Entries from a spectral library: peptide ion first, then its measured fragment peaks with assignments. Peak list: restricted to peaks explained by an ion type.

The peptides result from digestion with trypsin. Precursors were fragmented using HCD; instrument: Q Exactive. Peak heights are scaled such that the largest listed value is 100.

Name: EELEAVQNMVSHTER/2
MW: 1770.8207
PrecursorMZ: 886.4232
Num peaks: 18
101.071 24 Imm-Q
102.056 20 a1
110.072 100 Imm-H
175.119 49 y1
405.211 18 y3
542.265 29 y4
542.747 16 y9-NH3^2+
629.302 85 y5
728.368 47 y6
859.410 28 y7
973.452 63 y8
1084.479 23 y9-NH3
1101.514 81 y9
1200.579 47 y10
1271.618 63 y11
1400.662 33 y12
1513.737 14 y13
1514.748 15 y13 13C
Posterior probability: 90%